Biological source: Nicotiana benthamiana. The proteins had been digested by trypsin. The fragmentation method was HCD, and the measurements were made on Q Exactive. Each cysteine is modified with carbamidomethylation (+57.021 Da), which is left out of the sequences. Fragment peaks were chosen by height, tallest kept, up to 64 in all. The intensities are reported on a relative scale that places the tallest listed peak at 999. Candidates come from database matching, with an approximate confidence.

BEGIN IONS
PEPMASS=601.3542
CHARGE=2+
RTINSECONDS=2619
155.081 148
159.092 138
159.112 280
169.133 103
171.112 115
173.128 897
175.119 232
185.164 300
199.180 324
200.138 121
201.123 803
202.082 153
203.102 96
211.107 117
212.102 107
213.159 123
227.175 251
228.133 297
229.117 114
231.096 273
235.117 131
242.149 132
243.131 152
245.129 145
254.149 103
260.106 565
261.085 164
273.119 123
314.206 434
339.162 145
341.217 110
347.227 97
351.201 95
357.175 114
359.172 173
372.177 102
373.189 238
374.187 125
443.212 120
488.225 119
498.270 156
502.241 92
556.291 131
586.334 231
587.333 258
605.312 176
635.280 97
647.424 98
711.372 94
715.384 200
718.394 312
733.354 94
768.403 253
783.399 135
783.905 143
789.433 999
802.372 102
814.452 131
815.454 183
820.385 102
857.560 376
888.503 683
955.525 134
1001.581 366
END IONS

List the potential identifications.
SLLVALEELSK
How sure: 0.99

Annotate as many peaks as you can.
173.128 [a(2)]; 201.123 [b(2)]; 314.206 [b(3)]; 347.227 [y(3)]; 372.177 [int(LEE)]; 443.212 [int(ALEE)]; 605.312 [y(5)]; 718.394 [y(6)]; 789.433 [y(7)]; 888.503 [y(8)]; 1001.581 [y(9)]

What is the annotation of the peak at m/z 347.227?
m/z 347.227 is identified as y(3), representing the last 3 residues (LSK), charge 1+.

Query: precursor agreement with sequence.
Taking 601.3556 as the calculated m/z, the error equals -2.3 ppm.